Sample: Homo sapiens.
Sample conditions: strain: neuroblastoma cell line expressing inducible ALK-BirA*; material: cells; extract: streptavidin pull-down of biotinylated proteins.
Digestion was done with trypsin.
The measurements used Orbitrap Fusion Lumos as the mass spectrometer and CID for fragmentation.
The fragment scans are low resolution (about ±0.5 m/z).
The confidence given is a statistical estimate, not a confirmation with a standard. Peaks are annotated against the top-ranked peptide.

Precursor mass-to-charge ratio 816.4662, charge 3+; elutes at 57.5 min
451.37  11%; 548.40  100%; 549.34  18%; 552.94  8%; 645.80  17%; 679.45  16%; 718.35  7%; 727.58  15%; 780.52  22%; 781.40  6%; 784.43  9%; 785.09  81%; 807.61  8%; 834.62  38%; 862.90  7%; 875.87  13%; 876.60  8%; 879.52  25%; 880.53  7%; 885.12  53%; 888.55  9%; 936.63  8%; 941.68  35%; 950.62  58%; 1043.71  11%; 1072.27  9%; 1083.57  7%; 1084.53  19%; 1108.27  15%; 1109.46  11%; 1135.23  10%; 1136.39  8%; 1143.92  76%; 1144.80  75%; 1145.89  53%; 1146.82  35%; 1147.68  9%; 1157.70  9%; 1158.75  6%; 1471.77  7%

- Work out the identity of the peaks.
  451.37 y1+, 548.40 y2+, 679.45 y3+, 780.52 y4+, 879.52 y5+, 1157.70 y7+, 888.55 y10++, 1043.71 y13++, 552.94 b5++, 645.80 b7++, 727.58 b8++, 785.09 b9++, 834.62 b10++, 885.12 b11++, 950.62 b12++, 718.35 b8-H2O++, 941.68 b12-H2O++, 549.34 y2+ 13C, 781.40 y4+ 13C, 880.53 y5+ 13C, 1158.75 y7+ 13C

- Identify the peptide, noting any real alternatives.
  (tmtpro)-GPNVK(tmtpro)GEYDVTMPK(tmtpro) - almost certain, 99%

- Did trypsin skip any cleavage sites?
  1 found, after K5.